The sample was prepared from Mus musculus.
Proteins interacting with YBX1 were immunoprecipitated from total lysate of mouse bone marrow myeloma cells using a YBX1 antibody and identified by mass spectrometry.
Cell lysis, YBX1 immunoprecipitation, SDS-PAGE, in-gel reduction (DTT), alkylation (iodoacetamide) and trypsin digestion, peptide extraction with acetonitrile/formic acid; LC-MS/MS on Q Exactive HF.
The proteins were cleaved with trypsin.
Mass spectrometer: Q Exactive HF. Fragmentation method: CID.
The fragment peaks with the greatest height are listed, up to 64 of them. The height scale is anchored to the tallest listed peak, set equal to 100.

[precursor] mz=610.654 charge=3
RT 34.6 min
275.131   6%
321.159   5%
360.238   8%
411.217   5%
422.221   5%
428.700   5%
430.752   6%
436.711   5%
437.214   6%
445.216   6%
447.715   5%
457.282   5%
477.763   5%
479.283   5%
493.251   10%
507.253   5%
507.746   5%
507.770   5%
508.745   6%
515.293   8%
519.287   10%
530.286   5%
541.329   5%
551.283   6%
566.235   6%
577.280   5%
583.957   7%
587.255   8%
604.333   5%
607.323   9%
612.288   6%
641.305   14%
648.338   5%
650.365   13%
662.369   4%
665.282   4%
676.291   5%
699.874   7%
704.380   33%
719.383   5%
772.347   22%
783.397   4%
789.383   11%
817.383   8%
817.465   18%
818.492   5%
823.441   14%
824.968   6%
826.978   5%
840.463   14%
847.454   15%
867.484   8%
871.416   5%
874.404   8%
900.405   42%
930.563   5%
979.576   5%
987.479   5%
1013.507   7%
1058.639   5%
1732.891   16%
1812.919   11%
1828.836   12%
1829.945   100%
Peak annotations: p 1829.945, b8 900.405, y6 704.380, b7 772.347, y7 817.465, y15 1732.891, b6 641.305, y14++ 823.441, b9 1013.507, b6++ 321.159, y8 930.563, b9++ 507.253, b12-NH3++ 648.338
Rank 1: PSFTHAMQLLSVEIEK - 90%
Modifications: none
Monoisotopic mass: 1828.9393 Da
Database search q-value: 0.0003
Species: Mus musculus
Order taken from the database: F3-A6, S11-K16